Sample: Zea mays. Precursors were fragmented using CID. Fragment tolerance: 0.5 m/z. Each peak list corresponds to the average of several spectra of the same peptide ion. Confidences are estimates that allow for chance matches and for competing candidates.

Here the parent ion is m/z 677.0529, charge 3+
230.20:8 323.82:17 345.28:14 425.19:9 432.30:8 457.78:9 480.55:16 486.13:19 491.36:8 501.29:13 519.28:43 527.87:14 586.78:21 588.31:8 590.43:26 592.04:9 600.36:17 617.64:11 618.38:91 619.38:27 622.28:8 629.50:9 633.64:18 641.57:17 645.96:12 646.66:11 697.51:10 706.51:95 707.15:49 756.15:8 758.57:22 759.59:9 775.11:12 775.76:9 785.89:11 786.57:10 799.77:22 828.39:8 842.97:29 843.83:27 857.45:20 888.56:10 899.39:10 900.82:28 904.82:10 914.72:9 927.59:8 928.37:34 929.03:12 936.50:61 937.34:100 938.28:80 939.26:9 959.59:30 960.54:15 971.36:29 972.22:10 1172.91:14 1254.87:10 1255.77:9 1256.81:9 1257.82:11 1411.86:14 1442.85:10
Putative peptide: [TMT6plex]-DSSVPAAGGVAIENK[TMT6plex]R
Confidence in the match: secure
Bond coverage: 12 of 15
Protein match: Chalcone--flavanone isomerase (CHI, Q08704)
Organism: Zea mays
Labelled peaks: y3++ 323.82; b1+ 345.28; b2+ 432.30; b8++ 457.78; y6++ 480.55; b9++ 486.13; a3+ 491.36; b3-H2O+ 501.29; b3+ 519.28; y9++ 586.78; b4-H2O+ 600.36; b4+ 618.38; b4+ iso1 619.38; y10++ 622.28; y12++ 706.51; y13++ 756.15; b6+ 786.57; y14++ 799.77; y15++ 842.97; b7+ 857.45; y5+ 888.56; b15++ 928.37; y6+ 959.59; y6+ iso1 960.54; b9+ 971.36; b9+ iso1 972.22; y12+ 1411.86